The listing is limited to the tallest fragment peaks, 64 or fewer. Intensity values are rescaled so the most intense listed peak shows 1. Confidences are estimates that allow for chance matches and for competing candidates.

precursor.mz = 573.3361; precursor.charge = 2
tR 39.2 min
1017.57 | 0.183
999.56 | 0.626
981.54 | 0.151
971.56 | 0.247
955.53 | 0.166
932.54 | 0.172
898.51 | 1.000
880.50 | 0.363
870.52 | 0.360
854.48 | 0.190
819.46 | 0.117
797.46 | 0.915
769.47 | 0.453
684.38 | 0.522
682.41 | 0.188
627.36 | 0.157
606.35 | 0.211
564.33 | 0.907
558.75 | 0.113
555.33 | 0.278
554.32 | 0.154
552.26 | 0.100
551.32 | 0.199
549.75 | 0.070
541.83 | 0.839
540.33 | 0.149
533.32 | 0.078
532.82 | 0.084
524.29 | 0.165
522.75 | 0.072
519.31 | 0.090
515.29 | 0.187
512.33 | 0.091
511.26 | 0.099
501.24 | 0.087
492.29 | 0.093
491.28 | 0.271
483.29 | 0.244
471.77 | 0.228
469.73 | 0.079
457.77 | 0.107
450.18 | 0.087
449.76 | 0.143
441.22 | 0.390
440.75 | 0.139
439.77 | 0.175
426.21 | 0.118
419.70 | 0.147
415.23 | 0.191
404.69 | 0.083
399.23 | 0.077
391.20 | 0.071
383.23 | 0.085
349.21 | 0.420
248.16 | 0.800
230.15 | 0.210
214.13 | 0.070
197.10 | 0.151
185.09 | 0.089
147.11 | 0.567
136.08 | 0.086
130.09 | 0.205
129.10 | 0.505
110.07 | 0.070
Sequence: GRINVSGLTTK [99%]
Modified residues: none
Monoisotopic mass: 1144.6564 Da
Share of listed intensity explained: 65%
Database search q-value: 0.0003
Protein's organism: Homo sapiens
Precursor neutral mass: 1144.658 Da
Residues whose order the peaks leave open: G1-R2, N4-V5
Ion assignments:
147.11  y1
248.16  y2
349.21  y3
519.31  y5
606.35  y6
819.46  y8
932.54  y9
214.13  b2
540.33  b5
627.36  b6
684.38  b7
797.46  b8
399.23  b8++
898.51  b9
449.76  b9++
999.56  b10
129.10  y1-H2O
130.09  y1-NH3
230.15  y2-H2O
457.77  y9-H2O++
197.10  b2-NH3
880.50  b9-H2O
440.75  b9-H2O++
981.54  b10-H2O
491.28  b10-H2O++
512.33  a5
769.47  a8
870.52  a9
971.56  a10
564.33  precursor-H2O++

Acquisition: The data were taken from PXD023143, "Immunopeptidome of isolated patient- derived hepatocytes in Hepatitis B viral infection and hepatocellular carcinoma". In terms of species, the sample is from Homo sapiens. Sample details: extract: HLA-I bound peptides (immunoprecipitation). The experiment did not involve protease digestion of the sample. Setup: Orbitrap Fusion Lumos, HCD.